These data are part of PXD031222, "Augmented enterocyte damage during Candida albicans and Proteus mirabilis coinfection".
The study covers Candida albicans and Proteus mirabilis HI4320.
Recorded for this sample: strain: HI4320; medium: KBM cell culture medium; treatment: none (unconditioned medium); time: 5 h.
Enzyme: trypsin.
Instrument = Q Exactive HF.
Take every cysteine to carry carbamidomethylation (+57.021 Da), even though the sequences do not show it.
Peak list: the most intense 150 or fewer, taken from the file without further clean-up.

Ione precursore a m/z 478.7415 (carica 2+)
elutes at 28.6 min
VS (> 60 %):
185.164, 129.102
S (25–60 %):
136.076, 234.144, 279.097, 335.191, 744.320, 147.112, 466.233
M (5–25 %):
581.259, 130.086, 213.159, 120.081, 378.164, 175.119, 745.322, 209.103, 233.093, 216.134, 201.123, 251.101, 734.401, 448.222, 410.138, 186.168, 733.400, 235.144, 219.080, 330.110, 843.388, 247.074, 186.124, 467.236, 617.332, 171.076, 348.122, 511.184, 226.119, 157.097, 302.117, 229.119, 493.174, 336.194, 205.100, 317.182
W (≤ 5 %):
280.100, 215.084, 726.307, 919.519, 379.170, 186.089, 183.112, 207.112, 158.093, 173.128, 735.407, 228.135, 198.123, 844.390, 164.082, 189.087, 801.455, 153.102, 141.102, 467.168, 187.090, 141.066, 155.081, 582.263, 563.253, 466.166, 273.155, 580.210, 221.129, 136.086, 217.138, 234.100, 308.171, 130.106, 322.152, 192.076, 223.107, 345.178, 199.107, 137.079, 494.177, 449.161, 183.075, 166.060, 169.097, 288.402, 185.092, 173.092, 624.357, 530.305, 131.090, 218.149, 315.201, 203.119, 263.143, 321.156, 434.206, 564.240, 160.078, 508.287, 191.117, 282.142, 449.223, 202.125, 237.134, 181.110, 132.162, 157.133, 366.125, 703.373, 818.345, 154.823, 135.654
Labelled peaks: y1 +K at 147.11, y2 +S at 234.14, y3 +T at 335.19, y4 +M at 466.23, y5 +D at 581.26, y6 +Y at 744.32, y7 +V at 843.39, b2 +IV at 213.16, y1-H2O at 129.10, y1-NH3 at 130.09, y2-H2O at 216.13, y3-H2O at 317.18, y4-H2O at 448.22, y5-H2O at 563.25, y6-H2O at 726.31, a2 at 185.16, int(TS-H2O) at 171.08, int(TS) at 189.09, int(MT-CO) at 205.10, int(MT-H2O) at 215.08, int(DM-CO) at 219.08, int(MT) at 233.09, int(DM) at 247.07, int(YD-CO) at 251.10, int(YD) at 279.10, int(DMT-H2O) at 330.11, int(DMT) at 348.12, int(VYD) at 378.16, int(YDM) at 410.14, int(YDMT) at 511.18, imm. Y at 136.08, y1-H2O iso1 at 130.11, y1-NH3 iso1 at 131.09, imm. Y iso1 at 137.08, a2 iso1 at 186.17, y2-H2O iso1 at 217.14, int(YD) iso1 at 280.10, y3 iso1 at 336.19, int(VYD) iso1 at 379.17, y4-H2O iso1 at 449.22, y4 iso1 at 467.24, y5 iso1 at 582.26, y6 iso1 at 745.32, y7 iso1 at 844.39
Possible peptides:
1) IVYDMTSK, probability 0.99
Formula: C42H69N9O14S; Calculated monoisotopic mass: 955.4685 Da; Error: -0.0 ppm; Matched intensity: 70%; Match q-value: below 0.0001; Taxon: Proteus mirabilis; Residues the ladder does not order: none